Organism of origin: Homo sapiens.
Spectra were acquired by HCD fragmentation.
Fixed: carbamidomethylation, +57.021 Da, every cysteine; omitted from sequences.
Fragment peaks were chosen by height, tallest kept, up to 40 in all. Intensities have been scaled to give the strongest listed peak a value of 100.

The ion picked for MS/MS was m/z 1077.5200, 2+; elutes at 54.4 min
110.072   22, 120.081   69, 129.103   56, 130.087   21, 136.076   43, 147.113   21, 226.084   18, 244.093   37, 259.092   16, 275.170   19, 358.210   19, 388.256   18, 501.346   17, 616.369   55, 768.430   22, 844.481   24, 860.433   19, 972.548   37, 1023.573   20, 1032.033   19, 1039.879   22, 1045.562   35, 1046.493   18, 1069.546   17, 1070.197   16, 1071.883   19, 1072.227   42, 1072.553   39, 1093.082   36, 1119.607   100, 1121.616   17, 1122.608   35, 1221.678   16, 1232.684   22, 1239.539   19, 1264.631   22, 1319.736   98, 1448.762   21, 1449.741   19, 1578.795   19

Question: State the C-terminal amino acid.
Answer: That is lysine (K).

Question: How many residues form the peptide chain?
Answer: 18 residues.

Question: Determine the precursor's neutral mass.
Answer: (m/z − 1.00728) × 2 = 2153.025 Da.

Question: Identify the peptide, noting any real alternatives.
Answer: GFQDEEESLFQDIDLLQK
Estimated probability: 99%

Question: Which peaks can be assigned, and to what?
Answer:
147.11  y1
275.17  y2
388.26  y3
501.35  y4
616.37  y5
844.48  y7
972.55  y8
1119.61  y9
1232.68  y10
1319.74  y11
1448.76  y12
129.10  y1-H2O
130.09  y1-NH3
244.09  internal-QD
259.09  internal-EE
120.08  imm. F

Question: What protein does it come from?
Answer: Meiotic recombination protein DMC1/LIM15 homolog (DMC1, Q14565), residues 12 to 29.

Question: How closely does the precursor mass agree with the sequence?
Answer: The computed m/z is 1077.5155; the error is therefore +4.2 ppm.